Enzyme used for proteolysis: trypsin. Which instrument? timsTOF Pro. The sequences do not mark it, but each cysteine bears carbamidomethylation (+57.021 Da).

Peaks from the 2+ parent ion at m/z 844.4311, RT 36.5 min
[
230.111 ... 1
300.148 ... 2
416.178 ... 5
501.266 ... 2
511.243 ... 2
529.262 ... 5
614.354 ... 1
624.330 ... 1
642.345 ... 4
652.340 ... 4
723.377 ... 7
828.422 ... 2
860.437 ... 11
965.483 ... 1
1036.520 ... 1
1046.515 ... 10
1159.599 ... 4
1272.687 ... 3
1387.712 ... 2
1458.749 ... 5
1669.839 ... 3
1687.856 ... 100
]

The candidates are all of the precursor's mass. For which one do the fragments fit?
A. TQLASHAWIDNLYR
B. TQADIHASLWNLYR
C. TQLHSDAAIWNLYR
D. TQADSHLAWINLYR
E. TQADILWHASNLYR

E - TQADILWHASNLYR. Looking at matched b and y ions, we get 3 for A, 7 for B, 2 for C, 5 for D and 15 for E.

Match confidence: 99%
Peak assignments: precursor (1687.86), y7 (860.44), y8 (1046.52), y6 (723.38), b4 (416.18), b5 (529.26), y12 (1458.75), b6 (642.35), y9 (1159.60), y5 (652.34), y10 (1272.69), y11 (1387.71), a5 (501.27), b7 (828.42), b8 (965.48), b9 (1036.52), b6-H2O (624.33), b2 (230.11), a6 (614.35)